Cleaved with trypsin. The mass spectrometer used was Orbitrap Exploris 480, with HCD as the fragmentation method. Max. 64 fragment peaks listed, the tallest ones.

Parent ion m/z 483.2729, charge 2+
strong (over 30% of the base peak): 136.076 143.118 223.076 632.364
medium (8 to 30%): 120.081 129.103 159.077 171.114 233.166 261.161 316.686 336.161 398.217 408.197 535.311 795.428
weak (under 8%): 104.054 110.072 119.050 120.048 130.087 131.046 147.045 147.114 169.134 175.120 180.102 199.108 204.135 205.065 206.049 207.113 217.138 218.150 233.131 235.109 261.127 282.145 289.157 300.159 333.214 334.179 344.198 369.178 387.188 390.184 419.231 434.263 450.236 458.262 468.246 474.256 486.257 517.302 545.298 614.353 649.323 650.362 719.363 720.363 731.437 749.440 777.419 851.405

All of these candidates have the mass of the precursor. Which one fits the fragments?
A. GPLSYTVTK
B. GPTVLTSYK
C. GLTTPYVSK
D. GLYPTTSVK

D, namely GLYPTTSVK. For the b and y ions, the match counts are 1 for A, 1 for B, 5 for C and 11 for D.

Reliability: 0.99
Assigned peaks: [(136.08, "immonium Y"), (632.36, "y6"), (143.12, "a2"), (795.43, "y7"), (316.69, "y6++"), (535.31, "y5"), (171.11, "b2"), (398.22, "y7++"), (129.10, "y1-H2O"), (720.36, "b7"), (434.26, "y4"), (147.11, "y1"), (614.35, "y6-H2O"), (387.19, "int. PTTS"), (333.21, "y3"), (486.26, "int. PTTSV"), (261.13, "int. YP"), (130.09, "y1-NH3"), (777.42, "y7-H2O"), (334.18, "b3"), (233.13, "int. YP-CO"), (517.30, "y5-H2O"), (199.11, "int. PT")]